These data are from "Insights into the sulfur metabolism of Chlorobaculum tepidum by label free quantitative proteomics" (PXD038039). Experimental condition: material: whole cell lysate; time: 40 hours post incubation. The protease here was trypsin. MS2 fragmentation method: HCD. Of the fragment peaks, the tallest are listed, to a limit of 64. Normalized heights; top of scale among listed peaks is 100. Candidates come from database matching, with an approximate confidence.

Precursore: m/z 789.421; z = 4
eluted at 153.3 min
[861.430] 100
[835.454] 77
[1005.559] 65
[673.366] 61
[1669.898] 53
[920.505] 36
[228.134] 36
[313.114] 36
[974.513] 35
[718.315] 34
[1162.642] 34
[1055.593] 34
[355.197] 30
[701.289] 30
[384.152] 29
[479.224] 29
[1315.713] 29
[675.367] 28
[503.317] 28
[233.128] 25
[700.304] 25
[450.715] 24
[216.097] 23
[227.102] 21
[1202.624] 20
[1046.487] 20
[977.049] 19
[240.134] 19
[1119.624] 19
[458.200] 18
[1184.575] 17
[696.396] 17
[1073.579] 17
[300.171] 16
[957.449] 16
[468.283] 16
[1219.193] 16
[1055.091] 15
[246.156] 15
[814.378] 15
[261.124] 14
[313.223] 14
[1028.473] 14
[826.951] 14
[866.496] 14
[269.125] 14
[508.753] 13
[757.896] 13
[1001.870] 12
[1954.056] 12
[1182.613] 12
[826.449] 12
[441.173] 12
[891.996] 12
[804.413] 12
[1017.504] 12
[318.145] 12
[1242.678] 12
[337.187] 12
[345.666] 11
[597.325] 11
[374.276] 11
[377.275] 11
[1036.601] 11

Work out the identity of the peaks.
y3+ +KVK (374.276); y4+ +E (503.317); y6+ +GD (675.367); y7+ +E (804.413); y8+ +G (861.430); y9+ +L (974.513); y10+ +V (1073.579); y11+ +E (1202.624); y12+ +L (1315.713); y15+ +PEK (1669.898); y15++ (835.454); y16++ +L (891.996); y17++ +G (920.505); y18++ +L (977.049); y19++ +G (1005.559); y20++ +V (1055.091); y23++ +SGA (1162.642); y24++ +I (1219.193); b2+ +QS (216.097); b5+ +NAG (458.200); b7+ +PY (718.315); b11+ (1046.487); y15-H2O++ (826.449); b3-NH3+ (313.114); b4-NH3+ (384.152); b5-NH3+ (441.173); b7-H2O+ (700.304); b7-NH3+ (701.289); b8-NH3+ (814.378); b10-H2O+ (957.449); b11-H2O+ (1028.473); b13-H2O+ (1184.575); internal PE (227.102); internal GAV (228.134); internal PY-CO (233.128); internal PY (261.124); internal GPY (318.145); internal PEK-H2O (337.187); internal PEK (355.197); internal LPEK (468.283); internal PEKLE (597.325); internal PEKLEV (696.396); y15-H2O++ isotope (826.951); y20++ isotope (1055.593)

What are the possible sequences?
1) QSNAGPYISGAVGLGLPEKLEVLGEGDEKVK (prob. 0.99)

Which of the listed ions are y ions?
y3, y4, y6, y7, y8, y9, y10, y11, y12, y15, y16, y17, y18, y19, y20, y23 and y24.

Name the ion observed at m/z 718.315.
m/z 718.315 represents b7+, namely the first 7 residues (QSNAGPY), charge 1+.

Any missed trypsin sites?
2 (after K19 and K29).

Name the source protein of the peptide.
Hemagglutinin-related protein (CT0068, Q8KGA0), residues 40 to 70.